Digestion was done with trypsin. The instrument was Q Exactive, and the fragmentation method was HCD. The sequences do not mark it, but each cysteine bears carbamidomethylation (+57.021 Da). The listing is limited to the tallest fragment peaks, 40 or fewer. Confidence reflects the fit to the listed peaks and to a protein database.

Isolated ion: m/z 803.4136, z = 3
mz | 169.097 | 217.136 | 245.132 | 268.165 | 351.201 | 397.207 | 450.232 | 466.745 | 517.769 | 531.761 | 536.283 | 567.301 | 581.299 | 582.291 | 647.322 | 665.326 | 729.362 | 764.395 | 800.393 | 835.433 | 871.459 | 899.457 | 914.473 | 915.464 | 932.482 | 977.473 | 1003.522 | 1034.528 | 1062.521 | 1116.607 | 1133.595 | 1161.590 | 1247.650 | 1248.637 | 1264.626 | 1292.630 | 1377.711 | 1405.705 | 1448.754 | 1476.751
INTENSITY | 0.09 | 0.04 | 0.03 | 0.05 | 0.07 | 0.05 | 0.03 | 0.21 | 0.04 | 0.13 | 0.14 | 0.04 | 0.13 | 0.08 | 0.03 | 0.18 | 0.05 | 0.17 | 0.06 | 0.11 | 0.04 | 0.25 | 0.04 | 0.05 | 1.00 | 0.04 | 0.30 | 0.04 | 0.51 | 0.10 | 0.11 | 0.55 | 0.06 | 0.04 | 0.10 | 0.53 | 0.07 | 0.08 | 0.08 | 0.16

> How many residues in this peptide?
Its length is 22 residues.

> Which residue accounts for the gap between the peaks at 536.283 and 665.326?
The gap amounts to 129.043; the matching residue is glutamate (E) at residue mass 129.043.

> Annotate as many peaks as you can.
[(351.201, "y3+"), (536.283, "y5+"), (665.326, "y6+"), (764.395, "y7+"), (835.433, "y8+"), (932.482, "y9+"), (466.745, "y9++"), (1003.522, "y10+"), (1116.607, "y11+"), (1247.650, "y12+"), (800.393, "b7+"), (899.457, "b8+"), (450.232, "b8++"), (1062.521, "b9+"), (531.761, "b9++"), (1161.590, "b10+"), (581.299, "b10++"), (1292.630, "b11+"), (1405.705, "b12+"), (1476.751, "b13+"), (914.473, "y9-H2O+"), (915.464, "y9-NH3+"), (871.459, "a8+"), (1034.528, "a9+"), (1133.595, "a10+"), (1377.711, "a12+"), (1448.754, "a13+"), (169.097, "AP internal"), (217.136, "MI-CO internal"), (245.132, "MI internal"), (268.165, "PAV internal"), (397.207, "PAVE internal"), (582.291, "PAVEGQ internal")]

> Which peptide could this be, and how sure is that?
* AIQSDREVYVMIAPAVEGQFGK - 99%